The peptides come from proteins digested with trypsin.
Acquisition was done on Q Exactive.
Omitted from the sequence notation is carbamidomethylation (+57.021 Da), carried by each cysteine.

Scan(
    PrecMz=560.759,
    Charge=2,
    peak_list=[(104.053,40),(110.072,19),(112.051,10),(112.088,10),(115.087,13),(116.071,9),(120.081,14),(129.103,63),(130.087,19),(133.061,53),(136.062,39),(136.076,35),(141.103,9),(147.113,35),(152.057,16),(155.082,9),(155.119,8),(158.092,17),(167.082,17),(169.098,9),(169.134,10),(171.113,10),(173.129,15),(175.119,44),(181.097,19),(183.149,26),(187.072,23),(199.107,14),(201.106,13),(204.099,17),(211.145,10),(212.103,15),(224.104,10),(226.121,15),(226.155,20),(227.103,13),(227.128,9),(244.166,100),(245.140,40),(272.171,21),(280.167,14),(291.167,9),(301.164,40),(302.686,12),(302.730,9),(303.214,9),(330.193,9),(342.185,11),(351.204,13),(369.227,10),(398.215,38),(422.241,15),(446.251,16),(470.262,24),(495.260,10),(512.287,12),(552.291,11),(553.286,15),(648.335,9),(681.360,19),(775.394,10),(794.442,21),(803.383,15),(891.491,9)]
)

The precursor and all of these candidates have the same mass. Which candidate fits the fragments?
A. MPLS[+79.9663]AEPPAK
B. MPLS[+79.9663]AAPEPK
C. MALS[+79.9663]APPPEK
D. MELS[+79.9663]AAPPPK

Answer: B, MPLS[+79.9663]AAPEPK. Matches (b and y ions) = 2 for A, 4 for B, 2 for C and 2 for D.

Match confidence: firm
Assignments: 244.166 (y2+), 129.103 (y1-H2O+), 104.053 (immonium M), 147.113 (y1+), 470.262 (y4+), 794.442 (y8-H3PO4+), 226.155 (y2-H2O+), 130.087 (y1-NH3+), 681.360 (y7-H3PO4+), 446.251 (y9-H3PO4++), 553.286 (b6-H3PO4+), 201.106 (a2+), 342.185 (b3+), 891.491 (y9-H3PO4+)